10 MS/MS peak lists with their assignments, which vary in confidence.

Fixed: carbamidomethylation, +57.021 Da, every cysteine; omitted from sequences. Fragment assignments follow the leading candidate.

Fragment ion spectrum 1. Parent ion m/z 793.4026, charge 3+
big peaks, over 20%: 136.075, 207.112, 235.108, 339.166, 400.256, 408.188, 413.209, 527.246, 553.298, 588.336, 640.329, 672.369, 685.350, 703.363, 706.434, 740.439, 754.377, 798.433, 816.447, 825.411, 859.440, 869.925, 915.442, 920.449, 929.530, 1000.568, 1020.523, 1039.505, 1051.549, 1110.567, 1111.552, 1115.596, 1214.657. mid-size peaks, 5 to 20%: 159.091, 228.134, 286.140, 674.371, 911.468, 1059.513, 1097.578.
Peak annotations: none made
Candidate sequences: unassigned

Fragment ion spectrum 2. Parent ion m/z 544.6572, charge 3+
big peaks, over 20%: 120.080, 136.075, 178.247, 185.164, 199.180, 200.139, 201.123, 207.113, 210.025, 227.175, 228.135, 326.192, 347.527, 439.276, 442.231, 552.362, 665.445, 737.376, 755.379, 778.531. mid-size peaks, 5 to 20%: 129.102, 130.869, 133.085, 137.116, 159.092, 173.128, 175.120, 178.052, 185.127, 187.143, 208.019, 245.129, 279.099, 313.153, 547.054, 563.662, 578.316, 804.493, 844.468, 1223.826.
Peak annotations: 326.19 (y3) | 439.28 (y4) | 552.36 (y5) | 665.45 (y6) | 778.53 (y7) | 228.14 (b2) | 137.12 (y1-H2O) | 200.14 (a2) | 173.13 (internal-TV-CO) | 199.18 (internal-II-CO) | 201.12 (internal-TV) | 227.18 (internal-II) | 313.15 (internal-TNP)
Candidate sequences:
#1 NLTNPNTVIILIGNK(+8) [99%]
Matched intensity: 51% | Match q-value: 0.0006

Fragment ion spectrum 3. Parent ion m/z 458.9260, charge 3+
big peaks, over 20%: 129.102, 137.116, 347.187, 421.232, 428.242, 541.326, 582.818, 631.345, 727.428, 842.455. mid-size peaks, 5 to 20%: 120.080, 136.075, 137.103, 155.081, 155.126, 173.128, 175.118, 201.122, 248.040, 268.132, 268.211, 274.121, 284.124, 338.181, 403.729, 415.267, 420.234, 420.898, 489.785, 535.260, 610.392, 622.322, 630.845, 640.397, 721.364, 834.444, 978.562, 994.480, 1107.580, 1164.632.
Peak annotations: 155.13 (y1) | 268.21 (y2) | 428.24 (y3) | 541.33 (y4) | 640.40 (y5) | 727.43 (y6) | 842.46 (y7) | 978.56 (y8) | 489.79 (y8++) | 1164.63 (y10) | 582.82 (y10++) | 631.35 (y11++) | 421.23 (y11+++) | 834.44 (b8) | 137.12 (y1-H2O) | 155.08 (internal-PG) | 274.12 (internal-IC) | 284.12 (internal-PGE) | 420.23 (internal-PGEK(+8)) | 535.26 (internal-PGEK(+8)D)
Candidate sequences:
#1 IPGEK(+8)DSVICLK(+8) [99%]
Matched intensity: 69% | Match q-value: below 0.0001

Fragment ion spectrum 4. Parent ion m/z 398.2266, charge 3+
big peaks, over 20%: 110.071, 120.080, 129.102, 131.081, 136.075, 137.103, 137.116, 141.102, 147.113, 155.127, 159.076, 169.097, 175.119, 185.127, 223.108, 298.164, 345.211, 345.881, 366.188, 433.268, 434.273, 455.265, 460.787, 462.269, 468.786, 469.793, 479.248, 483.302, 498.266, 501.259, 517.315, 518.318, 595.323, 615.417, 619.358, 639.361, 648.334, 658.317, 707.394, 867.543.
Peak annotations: 155.13 (y1) | 483.30 (y4) | 707.39 (y6) | 479.25 (y8++) | 137.12 (y1-H2O) | 110.07 (imm. H) | 136.08 (imm. Y)
Candidate sequences:
#1 K(+8)VSYSHIQSK(+8) [55%]

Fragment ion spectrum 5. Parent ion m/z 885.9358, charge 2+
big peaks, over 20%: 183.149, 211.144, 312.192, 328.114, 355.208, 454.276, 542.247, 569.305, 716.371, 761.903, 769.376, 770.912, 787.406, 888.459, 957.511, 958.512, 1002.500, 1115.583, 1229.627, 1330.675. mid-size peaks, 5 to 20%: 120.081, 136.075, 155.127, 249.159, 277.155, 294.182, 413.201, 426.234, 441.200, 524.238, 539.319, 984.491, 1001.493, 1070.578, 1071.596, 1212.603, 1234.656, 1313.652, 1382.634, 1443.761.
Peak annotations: 155.13 (y1) | 355.21 (y3) | 454.28 (y4) | 569.31 (y5) | 716.37 (y6) | 787.41 (y7) | 888.46 (y8) | 1002.50 (y9) | 1115.58 (y10) | 1229.63 (y11) | 1330.68 (y12) | 1443.76 (y13) | 770.91 (y14++) | 328.11 (b3) | 441.20 (b4) | 542.25 (b5) | 769.38 (b7) | 984.49 (y9-H2O) | 1212.60 (y11-NH3) | 1313.65 (y12-NH3) | 761.90 (y14-H2O++) | 524.24 (b5-H2O) | 413.20 (a4) | 183.15 (internal-PL-CO) | 211.14 (internal-PL) | 294.18 (internal-PLT-H2O) | 312.19 (internal-PLT) | 426.23 (internal-PLTN) | 539.32 (internal-PLTNL) | 120.08 (imm. F)
Candidate sequences:
#1 DDPLTNLNTAFDVAEK(+8) [99%]
Matched intensity: 85% | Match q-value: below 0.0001

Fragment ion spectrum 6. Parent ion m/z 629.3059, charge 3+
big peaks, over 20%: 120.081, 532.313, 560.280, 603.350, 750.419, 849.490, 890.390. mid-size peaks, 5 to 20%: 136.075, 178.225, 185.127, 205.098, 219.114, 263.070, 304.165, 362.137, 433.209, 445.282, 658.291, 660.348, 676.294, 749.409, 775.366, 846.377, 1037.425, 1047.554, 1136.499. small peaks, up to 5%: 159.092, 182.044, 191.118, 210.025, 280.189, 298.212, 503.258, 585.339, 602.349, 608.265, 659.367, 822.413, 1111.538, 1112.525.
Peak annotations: 185.13 (y1) | 298.21 (y2) | 445.28 (y3) | 532.31 (y4) | 603.35 (y5) | 750.42 (y6) | 849.49 (y7) | 1111.54 (y9) | 205.10 (b2) | 304.17 (b3) | 433.21 (b4) | 676.29 (b6) | 775.37 (b7) | 890.39 (b8) | 1037.43 (b9) | 1136.50 (b10) | 585.34 (y5-H2O) | 1047.55 (y9-CH4SO) | 658.29 (b6-H2O) | 191.12 (internal-FA-CO) | 219.11 (internal-FA) | 263.07 (internal-DM(ox)) | 362.14 (internal-VDM(ox)) | 120.08 (imm. F)
Candidate sequences:
#1 FGVEQDVDM(ox)VFASFIR(+10) [99%]
Matched intensity: 80% | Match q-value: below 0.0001

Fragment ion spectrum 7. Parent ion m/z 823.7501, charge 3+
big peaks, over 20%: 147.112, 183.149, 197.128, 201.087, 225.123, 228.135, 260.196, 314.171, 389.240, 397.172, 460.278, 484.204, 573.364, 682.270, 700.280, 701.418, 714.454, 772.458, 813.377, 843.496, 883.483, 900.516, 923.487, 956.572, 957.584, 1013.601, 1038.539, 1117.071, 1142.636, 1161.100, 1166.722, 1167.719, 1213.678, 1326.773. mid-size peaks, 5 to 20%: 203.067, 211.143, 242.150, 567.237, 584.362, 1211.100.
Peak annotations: 147.11 (y1) | 260.20 (y2) | 389.24 (y3) | 460.28 (y4) | 573.36 (y5) | 701.42 (y6) | 772.46 (y7) | 900.52 (y8) | 1013.60 (y9) | 1142.64 (y10) | 1213.68 (y11) | 1326.77 (y12) | 225.12 (b2) | 397.17 (b4) | 484.20 (b5) | 700.28 (b7) | 883.48 (y8-NH3) | 567.24 (b6-H2O) | 682.27 (b7-H2O) | 197.13 (a2) | 201.09 (internal-AE) | 203.07 (internal-DS) | 242.15 (internal-QI) | 314.17 (internal-IAE)
Candidate sequences:
#1 LE(-h2o)GDSTDLSDQIAELQAQIAELK [85%]
Matched intensity: 66% | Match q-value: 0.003

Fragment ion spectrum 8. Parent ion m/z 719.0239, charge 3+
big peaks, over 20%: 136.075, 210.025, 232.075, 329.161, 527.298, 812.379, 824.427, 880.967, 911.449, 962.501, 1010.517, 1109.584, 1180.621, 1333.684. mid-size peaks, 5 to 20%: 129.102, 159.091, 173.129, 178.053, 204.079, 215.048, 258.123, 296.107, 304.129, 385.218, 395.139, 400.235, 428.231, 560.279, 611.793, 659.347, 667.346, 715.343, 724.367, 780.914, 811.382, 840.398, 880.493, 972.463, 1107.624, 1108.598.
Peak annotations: 385.22 (y3) | 972.46 (y8) | 1333.68 (y11) | 667.35 (y11++) | 724.37 (y12++) | 780.91 (y13++) | 824.43 (y14++) | 880.97 (y15++) | 962.50 (y16++) | 232.08 (b2) | 395.14 (b3) | 204.08 (a2) | 136.08 (imm. Y)
Candidate sequences:
#1 ACYLSINPQK(+8)DETLETEK(+8) [90%]
Matched intensity: 35% | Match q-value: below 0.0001

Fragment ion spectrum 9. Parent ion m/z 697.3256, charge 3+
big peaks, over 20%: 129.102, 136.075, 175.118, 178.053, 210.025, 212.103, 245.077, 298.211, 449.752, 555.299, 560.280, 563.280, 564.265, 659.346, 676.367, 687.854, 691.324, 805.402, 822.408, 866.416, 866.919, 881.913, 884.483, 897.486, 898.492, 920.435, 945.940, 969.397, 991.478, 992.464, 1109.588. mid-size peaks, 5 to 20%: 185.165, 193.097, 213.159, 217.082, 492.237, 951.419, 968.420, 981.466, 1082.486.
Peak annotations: 492.24 (y5) | 563.28 (y6) | 676.37 (y7) | 805.40 (y8) | 920.44 (y9) | 991.48 (y10) | 881.91 (y16++) | 945.94 (y17++) | 981.47 (y18++) | 129.10 (y1-H2O) | 659.35 (y7-NH3) | 968.42 (b8-H2O) | 969.40 (b8-NH3) | 1082.49 (b9-NH3) | 691.32 (parent-H2O+++)
Candidate sequences:
#1 QAQQ(deam)ERDELADEIANSSGK [85%]
#2 QAQ(deam)QERDELADEIANSSGK [10%]
The doubt is over which residue is modified.
Matched intensity: 37% | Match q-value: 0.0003

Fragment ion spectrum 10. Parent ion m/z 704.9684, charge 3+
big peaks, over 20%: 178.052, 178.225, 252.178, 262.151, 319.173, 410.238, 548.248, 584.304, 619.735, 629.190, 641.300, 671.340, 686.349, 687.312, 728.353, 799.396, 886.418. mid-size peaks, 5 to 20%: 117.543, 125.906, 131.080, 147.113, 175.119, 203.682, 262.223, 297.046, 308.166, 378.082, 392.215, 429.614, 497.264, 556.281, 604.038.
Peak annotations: 410.24 (y4) | 497.26 (y5) | 584.30 (y6) | 671.34 (y7) | 728.35 (y8) | 799.40 (y9) | 886.42 (y10)
Candidate sequences:
#1 SSGNSSSSGSGSGSTSAGSSSPGAR(+10) [90%]
Matched intensity: 30% | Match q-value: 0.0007

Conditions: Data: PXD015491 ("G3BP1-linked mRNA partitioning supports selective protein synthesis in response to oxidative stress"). The sample analysed here came from Homo sapiens. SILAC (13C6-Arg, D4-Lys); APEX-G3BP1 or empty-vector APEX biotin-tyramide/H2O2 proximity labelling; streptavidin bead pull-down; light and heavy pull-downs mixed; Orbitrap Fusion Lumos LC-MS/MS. Sample details: strain: PC-3; material: cells; extract: streptavidin pull-down of APEX-biotinylated proteins; silac mix: light empty-vector APEX control and heavy APEX-G3BP1. Proteins were proteolysed with trypsin. Spectra were recorded on Orbitrap Fusion Lumos using HCD fragmentation.